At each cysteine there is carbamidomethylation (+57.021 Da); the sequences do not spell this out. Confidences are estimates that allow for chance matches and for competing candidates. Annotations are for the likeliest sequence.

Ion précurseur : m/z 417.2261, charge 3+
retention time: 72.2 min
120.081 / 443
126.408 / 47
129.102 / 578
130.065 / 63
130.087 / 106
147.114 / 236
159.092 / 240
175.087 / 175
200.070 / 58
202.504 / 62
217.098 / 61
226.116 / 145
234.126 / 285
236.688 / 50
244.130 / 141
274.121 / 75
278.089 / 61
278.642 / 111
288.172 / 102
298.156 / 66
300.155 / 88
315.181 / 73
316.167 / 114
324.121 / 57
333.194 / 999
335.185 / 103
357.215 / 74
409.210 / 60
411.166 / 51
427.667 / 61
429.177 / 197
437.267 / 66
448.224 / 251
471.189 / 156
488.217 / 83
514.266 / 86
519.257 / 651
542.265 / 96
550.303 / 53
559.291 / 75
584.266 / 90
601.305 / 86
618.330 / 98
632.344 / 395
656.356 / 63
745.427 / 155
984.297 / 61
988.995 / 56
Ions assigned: y1 +K = 147.11; y2 +W = 333.19; y3 +D = 448.22; y4 +A = 519.26; y5 +L = 632.34; y6 +I = 745.43; y7^2+ +K = 437.27; b5 = 618.33; y1-H2O = 129.10; y1-NH3 = 130.09; y2-H2O = 315.18; y2-NH3 = 316.17; b4-NH3 = 488.22; b5-NH3 = 601.31; a2 = 234.13; int DK = 244.13; int LAD = 300.16; int DKI = 357.22; F immonium = 120.08; W immonium = 159.09
Top hit: NFDKILADWK
ID confidence: 99%
PTMs: none; Calculated mass: 1248.6503 Da; Precursor error: +5.0 ppm; Matched intensity: 69%; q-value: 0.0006; Order not shown by the fragments: N1-D3

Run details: Species in the dataset: Anolis carolinensis and Pogona vitticeps. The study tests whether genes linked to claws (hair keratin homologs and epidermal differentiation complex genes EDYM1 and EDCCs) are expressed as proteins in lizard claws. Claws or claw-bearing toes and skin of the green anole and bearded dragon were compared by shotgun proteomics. Sample conditions: material: back skin. The peptides result from digestion with trypsin. MS/MS on Orbitrap Exploris 480, fragmentation by HCD.